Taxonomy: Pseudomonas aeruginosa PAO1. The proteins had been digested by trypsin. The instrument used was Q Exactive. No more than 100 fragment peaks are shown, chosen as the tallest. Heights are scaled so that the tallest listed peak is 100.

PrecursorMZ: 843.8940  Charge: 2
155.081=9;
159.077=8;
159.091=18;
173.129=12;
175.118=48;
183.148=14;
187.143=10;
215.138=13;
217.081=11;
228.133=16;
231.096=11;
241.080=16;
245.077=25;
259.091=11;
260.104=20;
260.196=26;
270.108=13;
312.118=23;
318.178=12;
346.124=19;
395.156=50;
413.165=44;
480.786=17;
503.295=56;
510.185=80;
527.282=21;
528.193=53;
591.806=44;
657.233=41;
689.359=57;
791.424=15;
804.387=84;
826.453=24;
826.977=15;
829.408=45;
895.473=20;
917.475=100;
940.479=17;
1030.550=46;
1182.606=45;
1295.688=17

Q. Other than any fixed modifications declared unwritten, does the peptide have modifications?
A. Yes. On the peptide: cyclisation to pyroglutamate on the N-terminus.

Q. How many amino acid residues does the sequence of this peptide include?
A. 15 residues.

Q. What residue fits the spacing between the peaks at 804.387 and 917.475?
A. The two peaks differ by 113.088; this matches leucine or isoleucine (L/I), residue mass 113.084.

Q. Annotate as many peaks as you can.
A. [(260.20, "y2"), (503.30, "y4"), (689.36, "y6"), (804.39, "y7"), (917.48, "y8"), (1030.55, "y9"), (241.08, "b2"), (312.12, "b3"), (413.17, "b4"), (528.19, "b5"), (657.23, "b6"), (395.16, "b4-H2O"), (510.19, "b5-H2O"), (217.08, "internal-TD"), (245.08, "internal-DE"), (346.12, "internal-TDE"), (159.09, "Imm-W")]

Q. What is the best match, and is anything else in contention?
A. (pyro)-QEATDEILDADGWLK
Conf.: 99%

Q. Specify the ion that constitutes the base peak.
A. The ion y8 accounts for m/z 917.475: the last 8 residues (LDADGWLK), charge 1+.